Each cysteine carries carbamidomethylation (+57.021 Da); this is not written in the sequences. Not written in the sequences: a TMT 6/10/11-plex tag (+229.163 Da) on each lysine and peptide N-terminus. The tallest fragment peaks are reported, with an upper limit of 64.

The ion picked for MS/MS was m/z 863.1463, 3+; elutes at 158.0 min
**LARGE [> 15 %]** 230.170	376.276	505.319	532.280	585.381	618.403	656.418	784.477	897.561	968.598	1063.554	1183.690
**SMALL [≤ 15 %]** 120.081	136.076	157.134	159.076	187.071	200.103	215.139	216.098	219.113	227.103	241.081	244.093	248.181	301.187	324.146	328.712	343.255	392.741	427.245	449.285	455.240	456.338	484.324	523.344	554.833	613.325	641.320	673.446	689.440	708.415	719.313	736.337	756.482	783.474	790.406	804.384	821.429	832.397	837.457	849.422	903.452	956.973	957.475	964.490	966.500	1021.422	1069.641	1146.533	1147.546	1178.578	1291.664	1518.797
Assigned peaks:
215.139	y2
484.324	y4
708.415	y6
837.457	y7
966.500	y8
1063.554	y9
532.280	y9++
1178.578	y10
1291.664	y11
1518.797	y14
343.255	b1
456.338	b2
585.381	b3
656.418	b4
784.477	b5
897.561	b6
968.598	b7
1069.641	b8
1183.690	b10
756.482	a5
159.076	int TG
200.103	int AQ
216.098	int TGG
227.103	int PE
736.337	int PEESHR
230.170	tag ion
Possible peptides: {"LLEAQIATGGIIDPEESHRLPV": "99%"}
Precursor error: -1.9 ppm
Explained intensity: 61%
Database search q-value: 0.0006
Source protein: Plectin (PLEC, Q15149)
Residues: 4179-4200
Protein's organism: Homo sapiens
Order not shown by the fragments: S17-H18, R19-L20, P21-V22

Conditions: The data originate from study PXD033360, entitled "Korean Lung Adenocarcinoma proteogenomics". Taxon: Homo sapiens. The enzyme used for digestion was trypsin. Fragment spectra were generated by HCD and measured on Q Exactive.